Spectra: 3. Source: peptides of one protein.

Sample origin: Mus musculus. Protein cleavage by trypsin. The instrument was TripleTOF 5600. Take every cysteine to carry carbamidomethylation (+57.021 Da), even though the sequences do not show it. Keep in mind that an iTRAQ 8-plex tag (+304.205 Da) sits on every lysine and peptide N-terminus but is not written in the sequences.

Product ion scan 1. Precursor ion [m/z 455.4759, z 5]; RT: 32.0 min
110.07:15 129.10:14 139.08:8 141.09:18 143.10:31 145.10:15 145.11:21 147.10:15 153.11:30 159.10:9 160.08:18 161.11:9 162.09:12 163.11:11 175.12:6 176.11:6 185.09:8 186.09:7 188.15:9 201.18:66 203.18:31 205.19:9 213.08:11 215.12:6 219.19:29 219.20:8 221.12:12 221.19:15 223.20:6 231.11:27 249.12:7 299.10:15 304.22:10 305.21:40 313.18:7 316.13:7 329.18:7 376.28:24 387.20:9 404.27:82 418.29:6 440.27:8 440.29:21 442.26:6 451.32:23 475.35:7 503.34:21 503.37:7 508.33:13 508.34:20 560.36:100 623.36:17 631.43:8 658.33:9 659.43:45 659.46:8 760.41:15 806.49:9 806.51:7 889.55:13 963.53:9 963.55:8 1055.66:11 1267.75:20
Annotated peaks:
451.32,y1
508.34,y2
623.36,y3
1055.66,y4
1267.75,y6
404.27,b1
503.34,b2
560.36,b3
659.43,b4
806.51,b5
889.55,b6-H2O
376.28,a1
475.35,a2
760.41,int PDKD
Possible identities:
- VVGVFTVPDKDGK 0.99

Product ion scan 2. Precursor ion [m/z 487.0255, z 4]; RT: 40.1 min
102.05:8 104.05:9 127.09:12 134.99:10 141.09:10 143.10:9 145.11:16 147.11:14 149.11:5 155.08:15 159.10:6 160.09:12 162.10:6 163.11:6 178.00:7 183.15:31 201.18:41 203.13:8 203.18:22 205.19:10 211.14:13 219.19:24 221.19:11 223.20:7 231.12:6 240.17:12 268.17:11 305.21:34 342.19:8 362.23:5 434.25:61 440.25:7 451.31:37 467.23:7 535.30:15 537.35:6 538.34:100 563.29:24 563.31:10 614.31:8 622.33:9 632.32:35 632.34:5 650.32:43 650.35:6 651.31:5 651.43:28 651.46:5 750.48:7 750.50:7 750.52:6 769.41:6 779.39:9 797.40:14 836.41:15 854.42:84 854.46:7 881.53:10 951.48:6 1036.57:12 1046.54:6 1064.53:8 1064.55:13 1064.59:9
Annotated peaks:
451.31,y1
538.34,y2
651.43,y3
750.50,y4
881.53,y5
434.25,b1
563.29,b2
650.32,b3
797.40,b4
854.42,b5
951.48,b6
1064.55,b7
632.32,b3-H2O
779.39,b4-H2O
836.41,b5-H2O
1046.54,b7-H2O
535.30,a2
622.33,a3
155.08,int GP
183.15,int PI-CO
211.14,int PI
102.05,Imm-E
104.05,Imm-M
Possible identities:
- EESFGPIMVISK 0.99

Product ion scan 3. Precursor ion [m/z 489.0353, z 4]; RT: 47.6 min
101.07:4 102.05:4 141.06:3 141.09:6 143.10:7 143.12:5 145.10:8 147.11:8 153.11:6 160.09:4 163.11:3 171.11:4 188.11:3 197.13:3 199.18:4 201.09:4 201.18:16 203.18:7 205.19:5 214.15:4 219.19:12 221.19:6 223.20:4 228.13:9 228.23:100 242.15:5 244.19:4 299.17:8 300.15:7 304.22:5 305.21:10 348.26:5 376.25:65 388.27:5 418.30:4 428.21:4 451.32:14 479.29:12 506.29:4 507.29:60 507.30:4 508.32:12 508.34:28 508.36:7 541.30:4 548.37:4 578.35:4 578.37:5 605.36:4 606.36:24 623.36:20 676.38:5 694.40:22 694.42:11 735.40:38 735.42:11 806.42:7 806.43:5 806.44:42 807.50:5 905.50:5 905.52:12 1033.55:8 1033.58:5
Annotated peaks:
451.32,y1
508.34,y2
623.36,y3
694.40,y4
807.50,y5
376.25,b1
507.29,b2
606.36,b3
735.40,b4
806.44,b5
905.50,b6
1033.55,b7
605.36,y3-H2O
676.38,y4-H2O
348.26,a1
479.29,a2
578.37,a3
143.12,int AV-CO
171.11,int AV
214.15,int QL-CO
228.13,int VQ
242.15,int QL
299.17,int AVQ
300.15,int VEA
428.21,int EAVQ
101.07,Imm-Q
102.05,Imm-E
Possible identities:
- AMVEAVQLIADGK 0.99

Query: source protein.
Mitochondrial 10-formyltetrahydrofolate dehydrogenase (Aldh1l2, Q8K009).

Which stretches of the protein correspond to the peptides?
VVGVFTVPDKDGK (48-60), AMVEAVQLIADGK (197-209), EESFGPIMVISK (824-835).

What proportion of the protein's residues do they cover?
The peptides include 38 of the 923 residues of the protein (4%).